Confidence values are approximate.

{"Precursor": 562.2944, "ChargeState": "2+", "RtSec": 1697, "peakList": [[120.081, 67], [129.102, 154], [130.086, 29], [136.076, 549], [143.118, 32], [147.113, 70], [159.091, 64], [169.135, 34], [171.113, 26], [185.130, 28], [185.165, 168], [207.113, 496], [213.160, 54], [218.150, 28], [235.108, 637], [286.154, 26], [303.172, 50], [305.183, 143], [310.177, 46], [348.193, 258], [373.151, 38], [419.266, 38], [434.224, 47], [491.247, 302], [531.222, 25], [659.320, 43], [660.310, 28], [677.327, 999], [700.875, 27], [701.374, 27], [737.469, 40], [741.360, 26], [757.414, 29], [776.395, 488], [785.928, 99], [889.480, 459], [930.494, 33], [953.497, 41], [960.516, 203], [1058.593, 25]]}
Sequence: YALVWGESAK
ID confidence: almost certain
Theoretical neutral mass: 1122.5710 Da
Cleavages seen: 9 of 9
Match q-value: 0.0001
Protein match: GTP1/OBG family:ATP/GTP-binding site motif A (P-loop):TGS domain:Small GTP-binding protein domain (MMP1443, Q6LXA9)
Protein's organism: Methanococcus maripaludis
Identified fragments:
129.102 → y1-H2O
130.086 → y1-NH3
136.076 → Imm-Y
147.113 → y1
159.091 → Imm-W
185.130 → AL internal
185.165 → LV-CO internal
207.113 → a2
213.160 → LV internal
218.150 → y2
235.108 → b2
286.154 → VW internal
305.183 → y3
348.193 → b3
373.151 → WGE internal
434.224 → y4
491.247 → y5
659.320 → y6-H2O
677.327 → y6
776.395 → y7
889.480 → y8
960.516 → y9

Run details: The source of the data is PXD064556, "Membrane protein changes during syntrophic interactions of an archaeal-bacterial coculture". The study covers Nitratidesulfovibrio vulgaris str. Hildenborough and Methanococcus maripaludis S2. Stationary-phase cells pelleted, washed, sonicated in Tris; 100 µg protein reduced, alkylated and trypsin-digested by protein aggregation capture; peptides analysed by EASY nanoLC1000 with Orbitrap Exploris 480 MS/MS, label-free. The sample: treatment: monoculture; material: whole cells; medium: CCMA medium, anaerobic, 37 °C; time: stationary phase. Cleavage enzyme: trypsin. Acquired on Orbitrap Exploris 480 with HCD.